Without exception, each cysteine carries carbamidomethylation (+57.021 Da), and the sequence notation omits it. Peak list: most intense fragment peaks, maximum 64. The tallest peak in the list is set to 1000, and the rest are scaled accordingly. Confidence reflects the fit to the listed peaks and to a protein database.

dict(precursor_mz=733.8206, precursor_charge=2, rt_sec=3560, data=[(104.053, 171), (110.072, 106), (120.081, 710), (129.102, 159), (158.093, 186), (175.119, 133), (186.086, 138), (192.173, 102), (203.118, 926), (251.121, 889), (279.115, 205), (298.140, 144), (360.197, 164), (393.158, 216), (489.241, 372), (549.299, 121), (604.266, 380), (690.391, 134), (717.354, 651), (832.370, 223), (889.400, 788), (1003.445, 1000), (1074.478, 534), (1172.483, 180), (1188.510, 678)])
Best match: FMNANGDIDEQGR (firm)
Mods: none | Precursor error: +0.7 ppm | Backbone bonds with an ion: 10 of 12 | Precursor neutral mass: 1465.627 Da | Order not shown by the fragments: F1-M2, Q11-G12
Ions assigned: immonium M at 104.05 | immonium F at 120.08 | y1-NH3 at 158.09 | y1 at 175.12 | internal NA at 186.09 | a2 at 251.12 | b2 at 279.12 | y3 at 360.20 | b3 at 393.16 | y4 at 489.24 | y5 at 604.27 | y6 at 717.35 | y7 at 832.37 | y8 at 889.40 | y9 at 1003.45 | y10 at 1074.48 | y11 at 1188.51

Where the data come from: Enzyme: trypsin. Acquired on Q Exactive.